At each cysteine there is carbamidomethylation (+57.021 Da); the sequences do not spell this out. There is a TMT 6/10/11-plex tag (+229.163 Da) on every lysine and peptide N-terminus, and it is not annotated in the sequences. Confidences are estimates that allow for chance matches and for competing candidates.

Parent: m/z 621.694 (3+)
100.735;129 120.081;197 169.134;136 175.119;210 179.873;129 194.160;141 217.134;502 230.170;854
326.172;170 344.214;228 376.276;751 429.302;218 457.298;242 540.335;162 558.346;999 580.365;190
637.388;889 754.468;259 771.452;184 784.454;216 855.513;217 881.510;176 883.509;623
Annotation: 376.276 [y1 +K], 580.365 [y3 +GF], 637.388 [y4 +G], 784.454 [y5 +F], 881.510 [y6 +P], 344.214 [b1 +N], 457.298 [b2 +I], 558.346 [b3 +T], 754.468 [b5 +PV], 883.509 [b6 +E], 540.335 [b3-H2O], 429.302 [a2], 855.513 [a6], 326.172 [int. PVE], 120.081 [imm(F)], 230.170 [intact tag]
Match: NITPVEVPFGGFK 0.99
Share of listed intensity explained: 82% | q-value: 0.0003 | Precursor neutral mass: 1862.060 Da | Specificity: one end was not made by the enzyme | Order taken from the database: P4-V5, G11-F12

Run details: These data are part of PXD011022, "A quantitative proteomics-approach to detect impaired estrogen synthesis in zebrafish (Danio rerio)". Species of origin: Danio rerio. Recorded for this sample: material: liver; time: 21 days exposure. Digestion was done with trypsin. Measurements were performed with Q Exactive as the instrument.